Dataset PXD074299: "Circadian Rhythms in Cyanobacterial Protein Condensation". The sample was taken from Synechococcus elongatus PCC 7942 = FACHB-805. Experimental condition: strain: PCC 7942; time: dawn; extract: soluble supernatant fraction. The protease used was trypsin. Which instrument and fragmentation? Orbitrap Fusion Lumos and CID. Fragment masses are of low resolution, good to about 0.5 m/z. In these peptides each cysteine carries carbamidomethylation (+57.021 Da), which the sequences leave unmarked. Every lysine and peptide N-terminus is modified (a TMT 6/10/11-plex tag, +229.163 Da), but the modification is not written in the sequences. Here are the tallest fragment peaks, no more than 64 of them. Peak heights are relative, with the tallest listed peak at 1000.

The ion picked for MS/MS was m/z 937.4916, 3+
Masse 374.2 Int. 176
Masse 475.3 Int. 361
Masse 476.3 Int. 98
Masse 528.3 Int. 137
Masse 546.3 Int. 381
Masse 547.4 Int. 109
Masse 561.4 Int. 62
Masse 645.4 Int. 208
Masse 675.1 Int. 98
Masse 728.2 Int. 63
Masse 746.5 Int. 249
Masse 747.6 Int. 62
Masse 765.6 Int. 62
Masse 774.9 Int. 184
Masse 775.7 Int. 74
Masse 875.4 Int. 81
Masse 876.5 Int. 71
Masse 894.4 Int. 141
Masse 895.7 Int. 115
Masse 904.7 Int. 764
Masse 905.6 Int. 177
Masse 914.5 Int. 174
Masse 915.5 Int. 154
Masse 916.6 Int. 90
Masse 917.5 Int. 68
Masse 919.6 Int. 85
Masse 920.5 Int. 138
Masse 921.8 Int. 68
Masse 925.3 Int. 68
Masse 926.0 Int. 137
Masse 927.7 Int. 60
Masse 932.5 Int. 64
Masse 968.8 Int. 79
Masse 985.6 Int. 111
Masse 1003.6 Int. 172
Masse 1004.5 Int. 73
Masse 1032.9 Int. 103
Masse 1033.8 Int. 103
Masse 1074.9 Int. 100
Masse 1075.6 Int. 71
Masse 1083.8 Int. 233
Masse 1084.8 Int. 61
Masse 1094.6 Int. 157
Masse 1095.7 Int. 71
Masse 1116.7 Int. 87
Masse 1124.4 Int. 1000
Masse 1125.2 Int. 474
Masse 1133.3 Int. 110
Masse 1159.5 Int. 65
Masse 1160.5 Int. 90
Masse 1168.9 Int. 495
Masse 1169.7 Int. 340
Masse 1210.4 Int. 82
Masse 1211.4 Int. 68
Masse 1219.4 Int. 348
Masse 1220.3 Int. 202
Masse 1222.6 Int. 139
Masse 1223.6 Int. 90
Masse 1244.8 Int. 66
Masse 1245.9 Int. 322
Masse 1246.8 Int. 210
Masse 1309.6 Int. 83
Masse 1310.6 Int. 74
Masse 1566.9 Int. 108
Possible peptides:
1) M(ox)IAGFESLQSGSIQLAGETVATAQR (0.99)
Elemental formula: C117[13C]4H201N32[15N]O41S
Theoretical neutral mass: 2809.4483 Da
Precursor mass error: +1.7 ppm
Share of listed intensity explained: 70%
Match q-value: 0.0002
Precursor neutral mass: 2809.453 Da
Residues whose order the peaks leave open: M1-A3, G4-F5, S7-L8, G11-I13, A23-R25
Fragment matches:
Masse 374.2 Int. 176 <y3>
Masse 475.3 Int. 361 <y4>
Masse 476.3 Int. 98 <y4 iso1>
Masse 528.3 Int. 137 <y5-H2O>
Masse 546.3 Int. 381 <y5>
Masse 547.4 Int. 109 <y5 iso1>
Masse 561.4 Int. 62 <b3>
Masse 645.4 Int. 208 <y6>
Masse 675.1 Int. 98 <n/a>
Masse 728.2 Int. 63 <n/a>
Masse 746.5 Int. 249 <y7>
Masse 747.6 Int. 62 <y7 iso1>
Masse 765.6 Int. 62 <b5>
Masse 774.9 Int. 184 <b13-H2O^2>
Masse 775.7 Int. 74 <n/a>
Masse 875.4 Int. 81 <y8>
Masse 876.5 Int. 71 <n/a>
Masse 894.4 Int. 141 <b6>
Masse 895.7 Int. 115 <n/a>
Masse 904.7 Int. 764 <b15^2>
Masse 905.6 Int. 177 <n/a>
Masse 914.5 Int. 174 <y9-H2O>
Masse 915.5 Int. 154 <n/a>
Masse 916.6 Int. 90 <n/a>
Masse 917.5 Int. 68 <n/a>
Masse 919.6 Int. 85 <n/a>
Masse 920.5 Int. 138 <n/a>
Masse 921.8 Int. 68 <n/a>
Masse 925.3 Int. 68 <n/a>
Masse 926.0 Int. 137 <n/a>
Masse 927.7 Int. 60 <n/a>
Masse 932.5 Int. 64 <y9>
Masse 968.8 Int. 79 <b17^2>
Masse 985.6 Int. 111 <y10-H2O>
Masse 1003.6 Int. 172 <y10>
Masse 1004.5 Int. 73 <y10 iso1>
Masse 1032.9 Int. 103 <b18^2>
Masse 1033.8 Int. 103 <n/a>
Masse 1074.9 Int. 100 <n/a>
Masse 1075.6 Int. 71 <n/a>
Masse 1083.8 Int. 233 <b19^2>
Masse 1084.8 Int. 61 <n/a>
Masse 1094.6 Int. 157 <b8>
Masse 1095.7 Int. 71 <b8 iso1>
Masse 1116.7 Int. 87 <y11>
Masse 1124.4 Int. 1000 <b20-H2O^2>
Masse 1125.2 Int. 474 <n/a>
Masse 1133.3 Int. 110 <b20^2>
Masse 1159.5 Int. 65 <b21-H2O^2>
Masse 1160.5 Int. 90 <n/a>
Masse 1168.9 Int. 495 <b21^2>
Masse 1169.7 Int. 340 <n/a>
Masse 1210.4 Int. 82 <b22-H2O^2>
Masse 1211.4 Int. 68 <n/a>
Masse 1219.4 Int. 348 <b22^2>
Masse 1220.3 Int. 202 <n/a>
Masse 1222.6 Int. 139 <b9>
Masse 1223.6 Int. 90 <b9 iso1>
Masse 1244.8 Int. 66 <y12>
Masse 1245.9 Int. 322 <b23-H2O^2>
Masse 1246.8 Int. 210 <n/a>
Masse 1309.6 Int. 83 <b10>
Masse 1310.6 Int. 74 <b10 iso1>
Masse 1566.9 Int. 108 <b13>